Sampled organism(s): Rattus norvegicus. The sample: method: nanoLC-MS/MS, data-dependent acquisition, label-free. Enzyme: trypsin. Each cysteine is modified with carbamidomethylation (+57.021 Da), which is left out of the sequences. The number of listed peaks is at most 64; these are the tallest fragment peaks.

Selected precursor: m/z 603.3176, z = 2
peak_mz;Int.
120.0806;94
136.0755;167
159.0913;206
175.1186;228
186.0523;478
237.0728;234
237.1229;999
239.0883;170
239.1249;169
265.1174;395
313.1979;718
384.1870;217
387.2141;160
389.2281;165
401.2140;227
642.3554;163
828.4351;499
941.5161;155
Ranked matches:
- TYIWQIPER	99%
Calculated mass: 1204.6241 Da; Explained intensity: 60%; Bonds covered: 5 of 8; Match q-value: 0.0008; Organism: Rattus norvegicus; Observed mass: 1204.621 Da
Identified fragments:
136.0755  Y immonium
159.0913  W immonium
175.1186  y1
237.1229  a2
265.1174  b2
384.1870  y3-NH3
401.2140  y3
642.3554  y5
828.4351  y6
941.5161  y7